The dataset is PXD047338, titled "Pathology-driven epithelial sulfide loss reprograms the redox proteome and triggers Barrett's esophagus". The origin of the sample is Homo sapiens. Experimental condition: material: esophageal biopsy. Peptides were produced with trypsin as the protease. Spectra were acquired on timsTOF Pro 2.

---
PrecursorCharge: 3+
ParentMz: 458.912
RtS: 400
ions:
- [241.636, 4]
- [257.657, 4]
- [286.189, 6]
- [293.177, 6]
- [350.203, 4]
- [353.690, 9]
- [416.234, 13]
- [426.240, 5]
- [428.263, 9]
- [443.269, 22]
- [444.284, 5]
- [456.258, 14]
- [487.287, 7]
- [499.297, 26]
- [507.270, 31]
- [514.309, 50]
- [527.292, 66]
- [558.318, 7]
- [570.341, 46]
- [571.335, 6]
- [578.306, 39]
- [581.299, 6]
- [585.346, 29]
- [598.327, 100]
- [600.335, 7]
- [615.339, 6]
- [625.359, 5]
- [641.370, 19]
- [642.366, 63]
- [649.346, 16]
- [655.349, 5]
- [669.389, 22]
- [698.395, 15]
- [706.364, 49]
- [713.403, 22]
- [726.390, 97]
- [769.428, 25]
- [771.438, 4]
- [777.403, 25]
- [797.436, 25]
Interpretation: LRGEAAAGAAGM[+15.9949]KR
How sure: almost certain, 99%
Formula: C55H99N21O18S
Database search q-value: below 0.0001
Neutral mass: 1373.714 Da
Order not shown by the fragments: L1-E4, G11-R14
Peak annotations: y2-NH3 at 286.189 | y7++ at 353.690 | a4 at 428.263 | y4-CH4SO at 443.269 | b4 at 456.258 | a5 at 499.297 | y4 at 507.270 | y5-CH4SO at 514.309 | b5 at 527.292 | y5 at 578.306 | b6-NH3 at 581.299 | y6-CH4SO at 585.346 | b6 at 598.327 | y7-CH4SO at 642.366 | y6 at 649.346 | a8 at 698.395 | y7 at 706.364 | y8-CH4SO at 713.403 | b8 at 726.390 | a9 at 769.428 | y8 at 777.403 | b9 at 797.436